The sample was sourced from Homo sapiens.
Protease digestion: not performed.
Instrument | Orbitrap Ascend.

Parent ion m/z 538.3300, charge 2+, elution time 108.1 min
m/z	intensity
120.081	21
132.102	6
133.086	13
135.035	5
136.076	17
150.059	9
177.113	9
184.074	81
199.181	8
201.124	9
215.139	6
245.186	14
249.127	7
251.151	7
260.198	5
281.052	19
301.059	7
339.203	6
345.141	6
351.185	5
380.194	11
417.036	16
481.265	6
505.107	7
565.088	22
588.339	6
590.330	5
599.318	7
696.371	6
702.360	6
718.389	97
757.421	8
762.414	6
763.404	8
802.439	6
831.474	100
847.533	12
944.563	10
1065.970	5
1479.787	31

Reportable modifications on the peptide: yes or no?
No, none to report.

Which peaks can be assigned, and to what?
132.102 (y1); 245.186 (y2); 251.151 (b2); 339.203 (internal PLQ); 351.185 (b6-17(2+)); 380.194 (b3); 590.330 (b5); 718.389 (b6); 831.474 (b7); 944.563 (b8)

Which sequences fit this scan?
IHEPLQLLI
Estimated probability: 99%
Lower-ranked matches: -

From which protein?
Lysocardiolipin acyltransferase 1 (LCLAT1, Q6UWP7), residues 192 to 200.

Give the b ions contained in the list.
b2, b3, b5, b6, b7 and b8.